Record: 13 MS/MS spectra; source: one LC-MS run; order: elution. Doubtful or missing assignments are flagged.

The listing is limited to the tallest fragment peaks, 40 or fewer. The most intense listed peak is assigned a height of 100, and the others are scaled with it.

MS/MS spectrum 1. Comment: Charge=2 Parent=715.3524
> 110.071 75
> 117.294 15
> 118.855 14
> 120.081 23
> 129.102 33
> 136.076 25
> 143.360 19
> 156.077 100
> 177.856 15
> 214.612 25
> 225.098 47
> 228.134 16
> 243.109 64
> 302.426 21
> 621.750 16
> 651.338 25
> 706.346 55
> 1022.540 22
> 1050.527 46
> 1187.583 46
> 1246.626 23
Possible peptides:
- NLASRPYTFHSH (moderate, 75%)
Interpreted peaks: immonium H at 110.071 | immonium F at 120.081 | immonium Y at 136.076 | y1 at 156.077 | y2-18 at 225.098 | b2 at 228.134 | y2 at 243.109 | precursor-18^2 at 706.346 | a9 at 1022.540 | b9 at 1050.527 | b10 at 1187.583

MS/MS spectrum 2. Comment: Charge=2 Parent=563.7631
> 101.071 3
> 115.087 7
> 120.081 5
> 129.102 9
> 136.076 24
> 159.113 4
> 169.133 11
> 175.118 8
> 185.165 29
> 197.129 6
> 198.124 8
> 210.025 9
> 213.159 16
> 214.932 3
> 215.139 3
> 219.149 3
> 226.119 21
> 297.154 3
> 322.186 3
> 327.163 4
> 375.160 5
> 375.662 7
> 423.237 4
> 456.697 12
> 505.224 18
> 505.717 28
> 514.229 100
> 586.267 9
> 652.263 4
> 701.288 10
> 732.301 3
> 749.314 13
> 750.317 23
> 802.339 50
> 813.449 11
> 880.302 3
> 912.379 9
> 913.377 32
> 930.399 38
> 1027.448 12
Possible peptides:
- VPQTDM[Dioxidation]TFR (high, 90%)
Interpreted peaks: immonium Q at 101.071 | immonium F at 120.081 | a2 at 169.133 | y1 at 175.118 | b2 at 197.129 | internal PQ-28 at 198.124 | internal PQ at 226.119 | y2 at 322.186 | internal PQT at 327.163 | y3 at 423.237 | y7-18^2 at 456.697 | y8-18^2 at 505.224 | y8-17^2 at 505.717 | y8^2 at 514.229 | y4 at 586.267 | y5 at 701.288 | y6 at 802.339 | y7-18 at 912.379 | y7-17 at 913.377 | y7 at 930.399 | y8 at 1027.448

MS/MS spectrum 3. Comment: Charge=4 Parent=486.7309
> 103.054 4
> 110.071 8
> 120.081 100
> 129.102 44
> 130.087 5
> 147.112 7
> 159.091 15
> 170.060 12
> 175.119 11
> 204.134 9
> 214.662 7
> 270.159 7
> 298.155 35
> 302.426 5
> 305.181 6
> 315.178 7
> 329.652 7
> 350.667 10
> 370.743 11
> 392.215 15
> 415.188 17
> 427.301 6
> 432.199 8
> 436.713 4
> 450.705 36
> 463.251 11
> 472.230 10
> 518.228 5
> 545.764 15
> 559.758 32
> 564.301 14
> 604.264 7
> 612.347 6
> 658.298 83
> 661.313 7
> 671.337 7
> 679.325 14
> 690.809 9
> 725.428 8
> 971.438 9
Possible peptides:
- H[Carbamidomethyl]RHPDEAAFFDTASTGK (very low, 30%)
- HRH[Carbamidomethyl]PDEAAFFDTASTGK (very low, 30%)
- [Carbamidomethyl]-HRHPDEAAFFDTASTGK (very low, 5%)
The fragments leave the site open.
Interpreted peaks for the leading candidate: immonium H at 110.071 | immonium F at 120.081 | y1-18 at 129.102 | y1-17 at 130.087 | y1 at 147.112 | y2 at 204.134 | y3 at 305.181 | b5^2 at 350.667 | y4 at 392.215 | b6^2 at 415.188 | b7^2 at 450.705 | y5 at 463.251 | b13^3 at 518.228 | b9^2 at 559.758 | y6 at 564.301 | y7-18 at 661.313 | y7 at 679.325 | b11^2 at 690.809 | b8 at 971.438

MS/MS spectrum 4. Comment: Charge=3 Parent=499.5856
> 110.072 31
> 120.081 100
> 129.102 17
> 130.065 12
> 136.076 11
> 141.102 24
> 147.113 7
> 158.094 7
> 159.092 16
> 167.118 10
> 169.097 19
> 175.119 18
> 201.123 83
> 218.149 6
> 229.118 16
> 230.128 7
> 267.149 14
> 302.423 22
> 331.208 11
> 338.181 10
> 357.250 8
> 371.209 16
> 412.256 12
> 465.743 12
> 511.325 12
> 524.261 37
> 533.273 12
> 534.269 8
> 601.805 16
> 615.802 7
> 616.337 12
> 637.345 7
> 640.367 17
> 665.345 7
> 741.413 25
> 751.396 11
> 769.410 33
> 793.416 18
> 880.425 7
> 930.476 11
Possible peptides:
- FFHK[Carbamidomethyl]NEIWYR (moderate, 70%)
- FFH[Carbamidomethyl]KNEIWYR (very low, 5%)
The fragments leave the site open.
Interpreted peaks for the leading candidate: immonium H at 110.072 | immonium F at 120.081 | immonium Y at 136.076 | y1-17 at 158.094 | immonium W at 159.092 | y1 at 175.119 | a2 at 267.149 | y2 at 338.181 | y3 at 524.261 | y7^2 at 533.273 | y8^2 at 601.805 | y4 at 637.345 | y6 at 880.425

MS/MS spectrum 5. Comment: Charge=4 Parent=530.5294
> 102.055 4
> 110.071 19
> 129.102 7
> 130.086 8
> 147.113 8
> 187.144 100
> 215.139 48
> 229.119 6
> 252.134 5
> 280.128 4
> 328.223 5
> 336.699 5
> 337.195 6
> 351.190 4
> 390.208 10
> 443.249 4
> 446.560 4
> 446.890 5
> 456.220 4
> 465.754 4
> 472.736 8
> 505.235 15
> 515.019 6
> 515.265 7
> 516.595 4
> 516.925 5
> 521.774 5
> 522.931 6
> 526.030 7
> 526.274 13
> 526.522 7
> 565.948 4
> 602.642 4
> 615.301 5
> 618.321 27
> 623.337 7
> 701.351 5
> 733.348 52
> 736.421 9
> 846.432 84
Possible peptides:
- QK[Carbamidomethyl]LGPHAGDVEGHLSFLEK (very low, 20%)
- QKLGPH[Carbamidomethyl]AGDVEGHLSFLEK (very low, 15%)
The fragments leave the site open.
Interpreted peaks for the leading candidate: immonium E at 102.055 | immonium H at 110.071 | y1-18 at 129.102 | y1-17 at 130.086 | y1 at 147.113 | b6-17^2 at 351.190 | y8^2 at 465.754 | b9-17^2 at 472.736 | b10-18^2 at 521.774 | precursor-17^4 at 526.274 | precursor-17^4+i at 526.522 | y17^3 at 602.642 | b12-17^2 at 615.301 | y5 at 623.337 | y13^2 at 701.351 | y6 at 736.421

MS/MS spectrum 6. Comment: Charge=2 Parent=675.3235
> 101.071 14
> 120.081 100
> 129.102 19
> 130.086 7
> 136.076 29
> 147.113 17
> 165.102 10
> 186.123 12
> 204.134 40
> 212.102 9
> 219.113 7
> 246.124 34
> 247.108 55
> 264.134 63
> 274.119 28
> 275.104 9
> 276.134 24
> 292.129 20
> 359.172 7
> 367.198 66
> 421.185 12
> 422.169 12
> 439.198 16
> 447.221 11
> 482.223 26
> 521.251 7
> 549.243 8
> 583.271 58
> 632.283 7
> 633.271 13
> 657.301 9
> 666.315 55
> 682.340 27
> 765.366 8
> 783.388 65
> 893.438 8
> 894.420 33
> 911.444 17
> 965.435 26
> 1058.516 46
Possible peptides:
- QYFQTVTDYGK (very high, 99%)
Interpreted peaks: a1 at 101.071 | immonium F at 120.081 | y1-18 at 129.102 | y1-17 at 130.086 | immonium Y at 136.076 | y1 at 147.113 | y2-18 at 186.123 | y2 at 204.134 | a2 at 264.134 | b2-18 at 274.119 | b2-17 at 275.104 | internal FQ at 276.134 | b2 at 292.129 | y3 at 367.198 | b3-18 at 421.185 | b3-17 at 422.169 | b3 at 439.198 | y8-18^2 at 447.221 | y4 at 482.223 | y9-17^2 at 521.251 | b4-18 at 549.243 | y5 at 583.271 | precursor-18^2 at 666.315 | y6 at 682.340 | y7 at 783.388 | y8-18 at 893.438 | y8-17 at 894.420 | y8 at 911.444 | b8-18 at 965.435 | y9 at 1058.516

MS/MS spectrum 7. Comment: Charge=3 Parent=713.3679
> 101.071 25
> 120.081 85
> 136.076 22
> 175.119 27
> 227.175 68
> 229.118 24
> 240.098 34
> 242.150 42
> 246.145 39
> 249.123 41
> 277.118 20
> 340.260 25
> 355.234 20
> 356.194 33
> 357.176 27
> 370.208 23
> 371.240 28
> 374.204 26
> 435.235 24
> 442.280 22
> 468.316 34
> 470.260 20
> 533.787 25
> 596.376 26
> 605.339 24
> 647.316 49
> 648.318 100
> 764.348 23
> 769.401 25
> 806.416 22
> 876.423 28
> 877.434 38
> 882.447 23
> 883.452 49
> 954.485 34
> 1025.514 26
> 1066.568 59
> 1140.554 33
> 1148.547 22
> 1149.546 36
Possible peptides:
- TGQQLTSDQLPIK[Carbamidomethyl]EGYFR (very low, 30%)
Interpreted peaks: immonium Q at 101.071 | immonium F at 120.081 | immonium Y at 136.076 | y1 at 175.119 | y8^2 at 533.787 | y8 at 1066.568

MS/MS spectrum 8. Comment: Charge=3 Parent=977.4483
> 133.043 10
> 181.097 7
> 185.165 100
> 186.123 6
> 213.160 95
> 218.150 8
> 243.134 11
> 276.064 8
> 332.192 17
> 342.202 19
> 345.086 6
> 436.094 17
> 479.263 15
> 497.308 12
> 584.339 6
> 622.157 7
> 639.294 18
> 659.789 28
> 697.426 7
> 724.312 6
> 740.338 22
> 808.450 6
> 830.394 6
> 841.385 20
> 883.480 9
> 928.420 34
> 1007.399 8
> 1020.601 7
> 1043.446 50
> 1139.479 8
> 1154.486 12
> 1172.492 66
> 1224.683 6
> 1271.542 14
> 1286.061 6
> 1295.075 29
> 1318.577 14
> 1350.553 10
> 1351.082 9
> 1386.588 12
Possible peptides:
- VLEPTLK[Carbamidomethyl]SLGEC[Carbamidomethyl]C[Carbamidomethyl]DVEDSTTC[Carbamidomethyl]FNAK (moderate, 65%)
Interpreted peaks: immonium C(cam) at 133.043 | a2 at 185.165 | b2 at 213.160 | y2 at 218.150 | internal LE at 243.134 | internal C[Carbamidomethyl]D at 276.064 | y3 at 332.192 | b3 at 342.202 | internal C[Carbamidomethyl]C[Carbamidomethyl]D at 436.094 | y4 at 479.263 | internal PTLK[Carbamidomethyl] at 497.308 | internal PTLK[Carbamidomethyl]S at 584.339 | y5 at 639.294 | internal PTLK[Carbamidomethyl]SL at 697.426 | y6 at 740.338 | b14^2 at 830.394 | y7 at 841.385 | y8 at 928.420 | b9-18 at 1020.601 | y9 at 1043.446 | y19^2 at 1139.479 | y10-18 at 1154.486 | y10 at 1172.492 | b11 at 1224.683 | y11 at 1271.542 | y22-18^2 at 1286.061 | y22^2 at 1295.075 | y23-17^2 at 1351.082 | y12 at 1386.588

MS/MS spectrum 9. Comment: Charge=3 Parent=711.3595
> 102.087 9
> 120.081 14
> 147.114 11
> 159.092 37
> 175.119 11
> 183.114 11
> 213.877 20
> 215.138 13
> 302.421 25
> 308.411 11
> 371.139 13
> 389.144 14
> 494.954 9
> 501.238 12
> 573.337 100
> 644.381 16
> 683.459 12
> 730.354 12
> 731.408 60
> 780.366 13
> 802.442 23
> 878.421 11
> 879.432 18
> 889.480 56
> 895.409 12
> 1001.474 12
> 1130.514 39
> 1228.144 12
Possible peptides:
- DSWLDK[Carbamidomethyl]QAEISASAPTSLR (moderate, 70%)
- DSWLD[Carbamidomethyl]KQAEISASAPTSLR (very low, 5%)
The fragments leave the site open.
Interpreted peaks for the leading candidate: immonium W at 159.092 | y1 at 175.119 | b3-18 at 371.139 | b3 at 389.144 | b8^2 at 501.238 | y5 at 573.337 | y6 at 644.381 | y7 at 731.408 | b14^2 at 780.366 | y8 at 802.442 | b16^2 at 879.432 | y9 at 889.480 | b8 at 1001.474 | b9 at 1130.514

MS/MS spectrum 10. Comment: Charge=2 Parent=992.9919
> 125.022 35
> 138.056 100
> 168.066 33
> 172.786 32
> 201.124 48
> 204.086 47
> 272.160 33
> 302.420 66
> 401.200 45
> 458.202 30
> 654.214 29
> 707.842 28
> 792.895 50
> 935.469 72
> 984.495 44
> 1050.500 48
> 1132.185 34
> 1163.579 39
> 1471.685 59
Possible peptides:
- SLAELGGH[Carbamidomethyl]LDQQVEEFR (moderate, 75%)
Interpreted peaks: b2 at 201.124 | b3 at 272.160 | b4 at 401.200 | y11^2 at 707.842 | y13^2 at 792.895 | y7 at 935.469 | precursor-17^2 at 984.495 | y8 at 1050.500 | y9 at 1163.579 | y12 at 1471.685

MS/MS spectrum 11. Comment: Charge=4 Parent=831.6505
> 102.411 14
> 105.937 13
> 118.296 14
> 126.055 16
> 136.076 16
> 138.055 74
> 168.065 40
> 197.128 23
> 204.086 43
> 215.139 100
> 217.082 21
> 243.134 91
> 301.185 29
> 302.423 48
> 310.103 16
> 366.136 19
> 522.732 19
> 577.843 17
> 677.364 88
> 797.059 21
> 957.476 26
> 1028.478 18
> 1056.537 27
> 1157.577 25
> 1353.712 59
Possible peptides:
- LESEETM[Oxidation]VLEAHDAQGDVPVTVTVH[Carbamidomethyl]DFPGK (very low, 35%)
Interpreted peaks: internal VP at 197.128 | a2 at 215.139 | internal ES at 217.082 | b2 at 243.134 | y3 at 301.185 | y12^2 at 677.364 | y22^3 at 797.059 | y8 at 957.476 | y9 at 1056.537 | y10 at 1157.577 | y12 at 1353.712

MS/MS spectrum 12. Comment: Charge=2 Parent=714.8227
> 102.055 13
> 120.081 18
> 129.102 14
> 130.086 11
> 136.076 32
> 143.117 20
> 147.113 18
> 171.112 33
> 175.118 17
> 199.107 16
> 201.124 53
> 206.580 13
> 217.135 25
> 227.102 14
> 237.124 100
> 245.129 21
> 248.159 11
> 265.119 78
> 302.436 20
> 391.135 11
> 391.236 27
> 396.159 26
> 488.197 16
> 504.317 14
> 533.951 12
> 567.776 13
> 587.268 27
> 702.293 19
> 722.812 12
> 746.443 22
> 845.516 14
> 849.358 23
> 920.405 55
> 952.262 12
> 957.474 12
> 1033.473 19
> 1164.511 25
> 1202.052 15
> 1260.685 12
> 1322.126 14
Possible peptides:
- TYMLAFDVN[Ammonia-loss]DEK (moderate, 70%)
Interpreted peaks: immonium E at 102.055 | immonium F at 120.081 | y1-18 at 129.102 | y1-17 at 130.086 | immonium Y at 136.076 | y1 at 147.113 | internal ML-28 at 217.135 | a2 at 237.124 | internal ML at 245.129 | b2 at 265.119 | b3 at 396.159 | y4 at 488.197 | y5 at 587.268 | y6 at 702.293 | y7 at 849.358 | y8 at 920.405 | y9 at 1033.473 | y10 at 1164.511

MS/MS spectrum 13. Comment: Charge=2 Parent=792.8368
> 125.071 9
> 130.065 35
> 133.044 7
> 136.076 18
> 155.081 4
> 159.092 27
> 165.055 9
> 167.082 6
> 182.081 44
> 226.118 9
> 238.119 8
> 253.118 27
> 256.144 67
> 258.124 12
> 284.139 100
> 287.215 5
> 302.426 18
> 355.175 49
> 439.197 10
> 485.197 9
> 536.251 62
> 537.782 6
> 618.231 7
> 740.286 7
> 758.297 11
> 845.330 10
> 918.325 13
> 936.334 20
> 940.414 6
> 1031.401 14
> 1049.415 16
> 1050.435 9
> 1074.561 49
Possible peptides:
- SGAGTEDSAC[Carbamidomethyl]IPWAY (high, 90%)
Interpreted peaks: immonium C(cam) at 133.044 | immonium Y at 136.076 | immonium W at 159.092 | y1 at 182.081 | y2 at 253.118 | internal PWA at 355.175 | y3 at 439.197 | b6-18 at 485.197 | y4 at 536.251 | b7 at 618.231 | b9-18 at 758.297 | b10-18 at 918.325 | b10 at 936.334 | b11-18 at 1031.401 | b11 at 1049.415

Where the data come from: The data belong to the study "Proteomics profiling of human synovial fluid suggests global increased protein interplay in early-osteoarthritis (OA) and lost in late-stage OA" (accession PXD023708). The material is from Homo sapiens. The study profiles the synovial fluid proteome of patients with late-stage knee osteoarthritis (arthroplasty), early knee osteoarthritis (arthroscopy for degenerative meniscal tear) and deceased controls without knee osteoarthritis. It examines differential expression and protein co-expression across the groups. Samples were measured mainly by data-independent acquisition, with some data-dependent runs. Sample details: material: synovial fluid; clinical group: knee osteoarthritis. Digestion of the proteins employed trypsin. Run on Q Exactive HF-X, fragmented with HCD.